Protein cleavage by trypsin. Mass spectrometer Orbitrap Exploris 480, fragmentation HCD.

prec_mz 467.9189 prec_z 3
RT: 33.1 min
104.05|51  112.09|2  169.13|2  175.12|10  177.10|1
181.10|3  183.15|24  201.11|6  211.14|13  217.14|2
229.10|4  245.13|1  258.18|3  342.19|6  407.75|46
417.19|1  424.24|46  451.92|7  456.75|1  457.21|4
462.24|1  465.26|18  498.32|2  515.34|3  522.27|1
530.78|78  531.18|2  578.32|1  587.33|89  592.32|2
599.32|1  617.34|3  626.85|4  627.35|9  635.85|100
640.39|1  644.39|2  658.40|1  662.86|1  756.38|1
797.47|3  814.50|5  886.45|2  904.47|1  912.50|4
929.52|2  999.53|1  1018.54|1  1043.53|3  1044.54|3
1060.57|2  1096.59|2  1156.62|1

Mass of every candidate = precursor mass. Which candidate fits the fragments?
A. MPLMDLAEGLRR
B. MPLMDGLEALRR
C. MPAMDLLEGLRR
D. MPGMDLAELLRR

Pick B, MPLMDGLEALRR. The b and y ions that match come to 11 for A, 14 for B, 4 for C and 4 for D.

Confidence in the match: 99%
Ion assignments:
  104.05 imm(M)
  112.09 imm(R-NH3)
  175.12 y1
  183.15 int(PL-CO)
  201.11 a2
  211.14 int(PL)
  217.14 int(LM-CO)
  229.10 b2
  245.13 int(LM)
  258.18 y4^2
  342.19 b3
  407.75 y7^2
  424.24 y11^3
  456.75 y8-NH3^2
  457.21 int(PLMD)
  462.24 precursor-NH3^3
  465.26 y8^2
  498.32 y4-NH3
  515.34 y4
  522.27 y9-NH3^2
  530.78 y9^2
  578.32 y10-H2O^2
  587.33 y10^2
  626.85 y11-H2O^2
  635.85 y11^2
  644.39 y5
  797.47 y7-NH3
  814.50 y7
  912.50 y8-NH3
  929.52 y8
  1043.53 y9-NH3
  1060.57 y9
  1156.62 y10-NH3